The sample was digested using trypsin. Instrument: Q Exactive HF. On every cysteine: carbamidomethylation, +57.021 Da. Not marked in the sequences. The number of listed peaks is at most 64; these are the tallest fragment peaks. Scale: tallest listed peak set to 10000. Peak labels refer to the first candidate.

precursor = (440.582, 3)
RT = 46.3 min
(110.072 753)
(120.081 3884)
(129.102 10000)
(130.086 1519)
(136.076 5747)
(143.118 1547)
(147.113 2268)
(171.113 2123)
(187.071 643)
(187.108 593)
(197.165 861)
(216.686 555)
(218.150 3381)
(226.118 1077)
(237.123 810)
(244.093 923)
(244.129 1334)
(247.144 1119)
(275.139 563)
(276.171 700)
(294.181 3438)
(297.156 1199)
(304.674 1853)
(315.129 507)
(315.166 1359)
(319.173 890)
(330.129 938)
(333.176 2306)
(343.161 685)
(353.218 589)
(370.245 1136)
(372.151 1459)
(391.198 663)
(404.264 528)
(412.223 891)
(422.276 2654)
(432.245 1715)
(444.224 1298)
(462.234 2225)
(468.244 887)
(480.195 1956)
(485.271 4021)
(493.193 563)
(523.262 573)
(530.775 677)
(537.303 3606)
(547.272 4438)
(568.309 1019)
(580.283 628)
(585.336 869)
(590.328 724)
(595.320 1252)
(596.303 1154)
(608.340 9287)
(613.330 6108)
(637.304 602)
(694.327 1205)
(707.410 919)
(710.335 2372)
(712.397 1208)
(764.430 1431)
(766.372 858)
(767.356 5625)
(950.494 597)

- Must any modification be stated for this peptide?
  No, none to report.

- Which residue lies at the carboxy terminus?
  Lysine, written K.

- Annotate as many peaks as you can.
  147.113 = y1 +K; 294.181 = y2 +F; 422.276 = y3 +K; 537.303 = y4 +D; 608.340 = y5 +A; 304.674 = y5 2+; 707.410 = y6 +V; 764.430 = y7 +G; 950.494 = y9 +DA; 370.245 = b3 +KIQ; 485.271 = b4 +D; 613.330 = b6 +AG; 712.397 = b7 +V; 129.102 = y1-H2O; 130.086 = y1-NH3; 276.171 = y2-H2O; 404.264 = y3-H2O; 590.328 = y5-H2O; 530.775 = y10-H2O 2+; 353.218 = b3-NH3; 468.244 = b4-NH3; 595.320 = b6-H2O; 596.303 = b6-NH3; 585.336 = a6; 143.118 = internal-VA-CO; 171.113 = internal-VA; 187.071 = internal-DA; 244.093 = internal-QD; 244.129 = internal-DK; 315.129 = internal-QDA; 315.166 = internal-ADK; 343.161 = internal-DAGV; 372.151 = internal-QDAG; 391.198 = internal-DKF; 462.234 = internal-ADKF; 120.081 = imm. F

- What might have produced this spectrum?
  KIQDAGVADKFK
Confidence: 0.99
Apparently also in the isolation window: HGGGGGGFGGGGFGSR, charge 3, m/z 440.87; its peaks: 319.173 = y3; 480.195 = b7; 523.262 = y5; 580.283 = y6; 637.304 = y7; 694.327 = y8